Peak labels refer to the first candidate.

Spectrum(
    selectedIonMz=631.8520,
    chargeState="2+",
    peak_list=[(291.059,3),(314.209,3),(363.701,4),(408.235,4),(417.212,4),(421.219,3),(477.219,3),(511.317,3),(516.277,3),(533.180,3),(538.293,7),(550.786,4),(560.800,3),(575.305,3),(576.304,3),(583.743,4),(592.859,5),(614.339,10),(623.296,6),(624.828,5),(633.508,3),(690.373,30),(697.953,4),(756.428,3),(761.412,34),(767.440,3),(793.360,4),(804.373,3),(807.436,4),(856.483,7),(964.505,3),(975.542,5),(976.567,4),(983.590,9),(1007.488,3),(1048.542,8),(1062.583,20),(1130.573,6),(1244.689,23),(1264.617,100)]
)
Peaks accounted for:
mz,ion
690.373,y6+
761.412,y7+ +A
975.542,y8+ +K(+86.04)
1062.583,y9+ +S
575.305,y10++ +S
ID: LSSK(+86.04)ATTLAER
Conf.: 0.90
Molecular formula: C53H95N15O20 | Error: +1.3 ppm | Bonds covered: 5 of 10 | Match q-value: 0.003 | Protein's organism: Mus musculus | Precursor neutral mass: 1261.689 Da | Order not fixed by the main ion series: T6-R11

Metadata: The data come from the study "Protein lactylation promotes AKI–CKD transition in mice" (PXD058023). The analysed material came from Mus musculus. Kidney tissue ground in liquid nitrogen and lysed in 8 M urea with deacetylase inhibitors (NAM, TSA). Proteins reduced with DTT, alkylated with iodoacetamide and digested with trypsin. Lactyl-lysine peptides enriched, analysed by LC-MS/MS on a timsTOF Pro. Conditions of this sample: material: kidney. Proteolytic enzyme: trypsin. Mass spectrometer: timsTOF Pro. Where isotope peaks gave a fragment's charge, it was converted to its singly charged m/z.